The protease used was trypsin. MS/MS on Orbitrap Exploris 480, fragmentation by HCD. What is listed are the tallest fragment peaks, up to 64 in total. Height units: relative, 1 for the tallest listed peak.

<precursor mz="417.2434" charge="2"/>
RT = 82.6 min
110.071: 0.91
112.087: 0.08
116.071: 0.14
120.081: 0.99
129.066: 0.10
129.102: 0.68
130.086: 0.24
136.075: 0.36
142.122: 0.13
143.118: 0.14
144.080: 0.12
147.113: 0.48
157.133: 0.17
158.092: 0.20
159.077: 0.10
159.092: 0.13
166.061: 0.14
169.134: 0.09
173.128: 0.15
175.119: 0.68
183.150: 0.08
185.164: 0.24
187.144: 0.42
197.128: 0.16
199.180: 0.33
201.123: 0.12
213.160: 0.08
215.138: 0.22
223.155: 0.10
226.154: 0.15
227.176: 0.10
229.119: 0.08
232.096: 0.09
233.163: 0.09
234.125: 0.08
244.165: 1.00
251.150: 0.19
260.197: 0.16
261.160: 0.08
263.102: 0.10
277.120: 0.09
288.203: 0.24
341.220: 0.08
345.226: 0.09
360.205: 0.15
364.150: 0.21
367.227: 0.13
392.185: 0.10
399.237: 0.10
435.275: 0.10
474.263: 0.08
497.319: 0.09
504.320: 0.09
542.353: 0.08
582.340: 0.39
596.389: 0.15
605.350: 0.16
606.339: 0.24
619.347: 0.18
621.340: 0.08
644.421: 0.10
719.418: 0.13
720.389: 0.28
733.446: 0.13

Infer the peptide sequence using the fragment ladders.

With a charge of 2+, the precursor at m/z 417.2434 amounts to 832.472 Da as a neutral molecule.

Here is the y series, read from the C-terminus and starting from water plus a proton (19.018):
y1 147.113: +128.095 = K
y2 244.165: +97.052 = P
y4 504.320: +260.155 = a mass that would fit F + L/I
y5 619.347: +115.027 = D
y6 720.389: +101.042 = T
End of the y ladder to MH+: 113.09 = L/I

That gives LTD<260.155>PK; these steps do not settle the rest. L stands for leucine or isoleucine, which have the same mass.

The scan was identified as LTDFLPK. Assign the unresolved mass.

260.155: FL, 260.152 by calculation
The whole peptide comes to 832.469 Da, against 832.472 measured.

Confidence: 99%
Annotation: y1 at 147.113, y2 at 244.165, y4 at 504.320, y5 at 619.347, y6 at 720.389, b2 at 215.138, y1-H2O at 129.102, y1-NH3 at 130.086, y2-H2O at 226.154, b2-H2O at 197.128, a2 at 187.144, internal TDF at 364.150, immonium F at 120.081
Further peaks fit a co-eluting peptide: LVINDLTYHVRPPK, charge 4, m/z 416.99; its peaks: b2 at 213.160, y3 at 341.220, y4 at 497.319, y5 at 596.389, y6 at 733.446